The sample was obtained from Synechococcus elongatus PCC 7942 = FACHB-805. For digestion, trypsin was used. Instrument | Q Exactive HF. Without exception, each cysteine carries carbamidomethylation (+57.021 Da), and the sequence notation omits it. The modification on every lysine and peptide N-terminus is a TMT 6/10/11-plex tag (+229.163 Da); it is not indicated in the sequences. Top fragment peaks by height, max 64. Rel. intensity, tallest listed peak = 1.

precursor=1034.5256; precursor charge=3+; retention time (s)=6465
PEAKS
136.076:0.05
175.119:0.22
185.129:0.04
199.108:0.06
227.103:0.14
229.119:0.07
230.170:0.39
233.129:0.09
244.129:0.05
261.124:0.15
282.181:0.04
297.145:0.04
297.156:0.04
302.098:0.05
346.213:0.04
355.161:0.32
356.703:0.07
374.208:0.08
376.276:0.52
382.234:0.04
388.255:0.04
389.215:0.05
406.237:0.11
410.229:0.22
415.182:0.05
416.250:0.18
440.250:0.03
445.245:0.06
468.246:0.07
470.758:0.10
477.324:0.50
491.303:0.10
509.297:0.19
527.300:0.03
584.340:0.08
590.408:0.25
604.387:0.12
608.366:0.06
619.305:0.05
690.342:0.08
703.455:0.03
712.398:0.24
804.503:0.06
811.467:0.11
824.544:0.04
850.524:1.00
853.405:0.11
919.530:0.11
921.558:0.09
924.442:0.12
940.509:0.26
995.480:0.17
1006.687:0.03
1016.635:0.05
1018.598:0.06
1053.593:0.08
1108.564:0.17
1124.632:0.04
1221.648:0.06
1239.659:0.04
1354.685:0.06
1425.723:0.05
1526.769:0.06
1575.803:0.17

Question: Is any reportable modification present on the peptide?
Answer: Modifications to report: none.

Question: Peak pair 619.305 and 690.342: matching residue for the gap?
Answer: The residue matching the gap of 71.037 is alanine (A), residue mass 71.037.

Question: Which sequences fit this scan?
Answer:
#1 WPAQVELADDATPEQILAAYATEVDR - 0.99

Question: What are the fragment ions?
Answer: 230.17 whole tag | 355.16 int(PEQ) | 940.51 b6 | 712.40 b4 | 175.12 y1 | 416.25 b1 | 995.48 y9 | 1575.80 y14 | 1108.56 y10 | 924.44 y8 | 811.47 b5 | 853.41 y7 | 690.34 y6 | 584.34 b3 | 1053.59 b7 | 468.25 int(PEQI) | 1526.77 b12 | 1221.65 y11 | 1354.69 b10 | 389.22 y3 | 302.10 int(ADD) | 619.31 y5 | 415.18 int(LADD) | 136.08 immonium Y | 1425.72 b11 | 1124.63 b8 | 1239.66 b9 | 388.26 a1 | 297.16 int(PAQ)

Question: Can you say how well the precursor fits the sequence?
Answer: Computed m/z 1034.5258, giving -0.2 ppm error.

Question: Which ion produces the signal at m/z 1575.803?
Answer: m/z 1575.803 corresponds to y14, i.e. the last 14 residues (PEQILAAYATEVDR), charge 1+.